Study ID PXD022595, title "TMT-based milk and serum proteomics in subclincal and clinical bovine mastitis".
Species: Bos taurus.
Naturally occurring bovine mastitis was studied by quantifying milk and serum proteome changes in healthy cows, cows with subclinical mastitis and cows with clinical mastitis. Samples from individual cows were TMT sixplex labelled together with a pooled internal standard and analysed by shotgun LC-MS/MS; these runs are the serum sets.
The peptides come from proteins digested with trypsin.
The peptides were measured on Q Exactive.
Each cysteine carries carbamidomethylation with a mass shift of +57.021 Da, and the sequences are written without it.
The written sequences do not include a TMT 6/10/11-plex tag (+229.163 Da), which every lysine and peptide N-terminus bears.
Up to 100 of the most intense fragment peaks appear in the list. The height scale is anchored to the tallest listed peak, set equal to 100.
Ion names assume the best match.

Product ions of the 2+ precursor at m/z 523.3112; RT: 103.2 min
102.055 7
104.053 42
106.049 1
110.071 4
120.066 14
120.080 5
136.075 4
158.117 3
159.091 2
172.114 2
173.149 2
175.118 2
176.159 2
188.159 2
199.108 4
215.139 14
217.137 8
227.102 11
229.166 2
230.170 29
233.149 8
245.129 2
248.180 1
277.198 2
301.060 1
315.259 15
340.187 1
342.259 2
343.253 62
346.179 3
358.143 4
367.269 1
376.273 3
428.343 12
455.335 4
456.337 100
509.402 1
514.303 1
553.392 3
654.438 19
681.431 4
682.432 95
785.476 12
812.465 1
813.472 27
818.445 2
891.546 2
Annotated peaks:
mz,ion
120.066,y1+ +T
233.149,y2+ +L
343.253,b1+ +L
456.337,b2+ +I
553.392,b3+ +P
682.432,b4+ +E
813.472,b5+ +M
102.055,y1-H2O+
215.139,y2-H2O+
346.179,y3-H2O+
315.259,a1+
428.343,a2+
654.438,a4+
785.476,a5+
514.303,prec-H2O++
199.108,PE-CO internal
217.137,ML-CO internal
227.102,PE internal
245.129,ML internal
340.187,IPE internal
358.143,PEM internal
104.053,M immonium
230.170,intact tag
Interpretation: LIPEMLT
Conf.: 99%
Modified residues: only the fixed ones
Formula: C45[13C]4H85N8[15N]O13S
Precursor error: -1.3 ppm
Backbone bonds with an ion: 6 of 6
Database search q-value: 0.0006
Protein: Serpin A3-8 (SERPINA3-8, A6QPQ2)
Location: 288-294
Observed mass: 1044.608 Da
Specificity: one end was not made by the enzyme